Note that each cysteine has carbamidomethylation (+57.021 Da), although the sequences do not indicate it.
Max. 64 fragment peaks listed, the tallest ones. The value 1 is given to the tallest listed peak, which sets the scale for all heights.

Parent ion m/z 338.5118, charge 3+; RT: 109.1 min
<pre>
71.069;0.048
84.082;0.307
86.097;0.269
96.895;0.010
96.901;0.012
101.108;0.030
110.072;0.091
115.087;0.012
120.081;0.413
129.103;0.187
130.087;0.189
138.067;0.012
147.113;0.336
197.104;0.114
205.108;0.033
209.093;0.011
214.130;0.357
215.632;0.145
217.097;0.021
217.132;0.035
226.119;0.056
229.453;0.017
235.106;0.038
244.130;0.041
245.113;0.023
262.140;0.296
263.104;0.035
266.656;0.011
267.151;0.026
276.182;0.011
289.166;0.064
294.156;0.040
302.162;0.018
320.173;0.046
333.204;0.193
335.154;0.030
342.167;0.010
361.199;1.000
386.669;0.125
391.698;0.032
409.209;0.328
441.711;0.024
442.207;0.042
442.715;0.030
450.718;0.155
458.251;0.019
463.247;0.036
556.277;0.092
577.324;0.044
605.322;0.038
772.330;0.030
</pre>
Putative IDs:
#1 GRFPFFDK (99%)
Modifications: none; Calculated mass: 1012.5131 Da; Intensity explained: 75%; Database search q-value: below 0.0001; Protein's organism: Mus musculus
Identified fragments: Imm-K-NH3 at 84.08, Imm-K at 101.11, Imm-F at 120.08, y1-H2O at 129.10, y1-NH3 at 130.09, y1 at 147.11, b2-NH3 at 197.10, y3++ at 205.11, b2 at 214.13, internal FD-CO at 235.11, y2-H2O at 244.13, y2-NH3 at 245.11, y2 at 262.14, internal FD at 263.10, b5-H2O++ at 294.16, a3 at 333.20, b3 at 361.20, y6-H2O++ at 391.70, y3 at 409.21, b4 at 458.25, y4 at 556.28, a5 at 577.32, b5 at 605.32

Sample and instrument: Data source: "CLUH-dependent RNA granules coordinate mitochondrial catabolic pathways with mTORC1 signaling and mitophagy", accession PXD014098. This sample is of Mus musculus origin. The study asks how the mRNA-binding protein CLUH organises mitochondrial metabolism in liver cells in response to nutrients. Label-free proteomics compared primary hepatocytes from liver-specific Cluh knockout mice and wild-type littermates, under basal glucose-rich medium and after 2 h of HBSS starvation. Experimental condition: material: primary hepatocytes; genotype: liver-specific Cluh knockout. Peptides were generated by digestion with trypsin. Spectra from Q Exactive, fragmentation method HCD.